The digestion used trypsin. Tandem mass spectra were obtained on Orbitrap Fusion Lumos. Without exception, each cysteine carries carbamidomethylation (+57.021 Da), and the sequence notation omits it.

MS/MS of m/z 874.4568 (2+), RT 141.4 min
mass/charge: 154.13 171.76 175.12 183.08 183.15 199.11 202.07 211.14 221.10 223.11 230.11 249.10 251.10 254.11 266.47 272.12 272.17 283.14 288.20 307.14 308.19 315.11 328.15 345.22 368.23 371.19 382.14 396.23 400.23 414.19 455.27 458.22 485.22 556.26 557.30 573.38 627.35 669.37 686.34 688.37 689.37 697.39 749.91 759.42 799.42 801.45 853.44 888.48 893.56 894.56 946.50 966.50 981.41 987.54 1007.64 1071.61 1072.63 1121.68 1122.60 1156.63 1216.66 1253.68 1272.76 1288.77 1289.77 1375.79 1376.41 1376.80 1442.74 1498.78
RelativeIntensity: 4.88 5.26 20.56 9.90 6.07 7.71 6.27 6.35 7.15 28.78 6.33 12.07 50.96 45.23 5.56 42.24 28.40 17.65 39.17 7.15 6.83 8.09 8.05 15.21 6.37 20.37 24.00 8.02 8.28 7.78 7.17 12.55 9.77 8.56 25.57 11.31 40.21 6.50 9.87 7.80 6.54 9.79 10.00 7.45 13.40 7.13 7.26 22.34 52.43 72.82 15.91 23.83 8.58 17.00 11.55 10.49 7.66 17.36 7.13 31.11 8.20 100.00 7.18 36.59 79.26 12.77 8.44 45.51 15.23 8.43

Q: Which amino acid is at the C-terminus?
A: Arginine [R].

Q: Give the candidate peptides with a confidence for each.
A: SYMLPPLFLEPGDLR [near certain, 99%]

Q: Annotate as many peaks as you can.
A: y1 (175.12); y2 (288.20); y5 (557.30); y6 (686.34); y7 (799.42); y8 (946.50); y10 (1156.63); y11 (1253.68); y11++ (627.35); b2 (251.10); b3 (382.14); a2 (223.11); int(PPLF) (455.27); int(PPLFLE) (697.39)